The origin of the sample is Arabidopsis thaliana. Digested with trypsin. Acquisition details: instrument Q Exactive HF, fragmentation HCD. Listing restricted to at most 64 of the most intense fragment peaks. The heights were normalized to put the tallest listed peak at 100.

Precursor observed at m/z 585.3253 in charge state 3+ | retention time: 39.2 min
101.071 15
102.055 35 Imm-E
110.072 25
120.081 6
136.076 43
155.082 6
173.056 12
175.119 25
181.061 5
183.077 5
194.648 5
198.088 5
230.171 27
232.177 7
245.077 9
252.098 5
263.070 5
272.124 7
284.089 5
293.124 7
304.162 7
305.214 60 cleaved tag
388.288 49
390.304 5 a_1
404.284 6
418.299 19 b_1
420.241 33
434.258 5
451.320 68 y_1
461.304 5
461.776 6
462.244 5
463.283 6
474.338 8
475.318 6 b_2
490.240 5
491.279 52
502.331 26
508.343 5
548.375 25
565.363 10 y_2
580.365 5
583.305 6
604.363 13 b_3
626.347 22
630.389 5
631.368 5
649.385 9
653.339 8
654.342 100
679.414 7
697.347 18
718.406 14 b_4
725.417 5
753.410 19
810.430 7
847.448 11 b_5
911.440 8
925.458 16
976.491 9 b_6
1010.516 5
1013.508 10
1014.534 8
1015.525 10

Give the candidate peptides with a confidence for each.
#1 [TMTpro]-IGENEEVNNK[TMTpro] [high, 99%]

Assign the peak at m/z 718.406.
The peak at m/z 718.406 belongs to b_4, i.e. the first 4 residues (IGEN), charge 1+.

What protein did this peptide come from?
Spc97 / Spc98 family of spindle pole body (SBP) component (At3g43610, A0A1I9LLJ3), residues 148 to 157; it is shared, with other genes numbering 4.

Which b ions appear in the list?
b1, b2, b3, b4, b5 and b6.

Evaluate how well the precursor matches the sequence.
The expected m/z is 585.3241, making the error +2.1 ppm.